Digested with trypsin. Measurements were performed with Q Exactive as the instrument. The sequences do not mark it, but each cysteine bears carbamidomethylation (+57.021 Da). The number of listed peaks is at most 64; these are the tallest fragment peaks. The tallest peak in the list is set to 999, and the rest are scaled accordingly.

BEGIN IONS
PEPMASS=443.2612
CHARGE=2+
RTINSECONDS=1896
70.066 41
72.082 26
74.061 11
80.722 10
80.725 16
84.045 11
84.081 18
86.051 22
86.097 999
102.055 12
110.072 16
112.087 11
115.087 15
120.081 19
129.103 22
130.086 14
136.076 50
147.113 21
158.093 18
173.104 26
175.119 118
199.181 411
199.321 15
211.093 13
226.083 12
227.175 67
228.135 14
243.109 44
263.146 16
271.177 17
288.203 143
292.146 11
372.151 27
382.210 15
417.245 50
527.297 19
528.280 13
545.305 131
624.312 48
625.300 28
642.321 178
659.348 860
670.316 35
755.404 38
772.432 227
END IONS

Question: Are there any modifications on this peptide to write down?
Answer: None to report.

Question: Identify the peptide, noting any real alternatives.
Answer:
#1 LLNQELR (confidence 0.99)

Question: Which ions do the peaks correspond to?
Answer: y1 (175.119); y2 (288.203); y3 (417.245); y4 (545.305); y5 (659.348); y6 (772.432); b2 (227.175); y1-NH3 (158.093); y2-NH3 (271.177); y4-H2O (527.297); y4-NH3 (528.280); y5-NH3 (642.321); y6-NH3 (755.404); a2 (199.181); internal LN (228.135); internal NQ (243.109); internal NQE (372.151); immonium E-H2O (84.045); immonium L/I (86.097); immonium E (102.055); immonium R-NH3 (112.087)

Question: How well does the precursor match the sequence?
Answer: The m/z should be 443.2613 in theory, so the error is -0.1 ppm.

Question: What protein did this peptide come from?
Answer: V-type ATP synthase subunit D (FUT82_04625, A0AAE6IT00, Treponema phagedenis), residues 142 to 148.

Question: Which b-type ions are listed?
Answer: b2.

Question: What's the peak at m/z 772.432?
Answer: m/z 772.432 is y6: the last 6 residues (LNQELR), charge 1+.